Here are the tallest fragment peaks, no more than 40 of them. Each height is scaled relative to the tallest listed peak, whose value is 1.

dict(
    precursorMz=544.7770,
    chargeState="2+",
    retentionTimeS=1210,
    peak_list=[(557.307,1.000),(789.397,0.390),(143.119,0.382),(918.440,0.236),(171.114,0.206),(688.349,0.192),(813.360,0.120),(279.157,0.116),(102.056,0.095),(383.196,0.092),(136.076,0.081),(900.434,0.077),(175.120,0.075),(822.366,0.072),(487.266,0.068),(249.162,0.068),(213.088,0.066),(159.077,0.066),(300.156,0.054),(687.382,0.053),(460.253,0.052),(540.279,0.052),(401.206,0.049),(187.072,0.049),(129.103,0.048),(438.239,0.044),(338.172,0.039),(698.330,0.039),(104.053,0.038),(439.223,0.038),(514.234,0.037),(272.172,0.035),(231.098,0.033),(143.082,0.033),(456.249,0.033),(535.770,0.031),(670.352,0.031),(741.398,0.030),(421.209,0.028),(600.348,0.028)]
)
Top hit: GLETMPGVER (prob. 99%)
Mods: none
Calculated monoisotopic mass: 1087.5332 Da
Mass error: +5.7 ppm
Intensity explained: 77%
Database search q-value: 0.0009
Observed mass: 1087.539 Da
Specificity: one end was not made by the enzyme
What each peak is:
E immonium: 102.056
M immonium: 104.053
a2: 143.119
b2: 171.114
y1: 175.120
internal ET-H2O: 213.088
internal ET: 231.098
y5^2: 279.157
b3: 300.156
b4-H2O: 383.196
b4: 401.206
y4: 460.253
b5-H2O: 514.234
p-H2O^2: 535.770
y5-NH3: 540.279
y5: 557.307
y6: 688.349
y7: 789.397
y8-H2O: 900.434
y8: 918.440

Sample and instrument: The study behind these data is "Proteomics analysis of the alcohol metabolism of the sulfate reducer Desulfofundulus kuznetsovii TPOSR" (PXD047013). Taxonomy: Desulfofundulus sp. TPOSR. Sample conditions: strain: TPOSR (DSM 110707); genome: GCF_011393055.1; material: cells; treatment: methanol (20 mM) as electron donor; time: mid-exponential phase. Peptides were generated by digestion with trypsin. Fragmentation was carried out by HCD, with Orbitrap Exploris 480 as the instrument.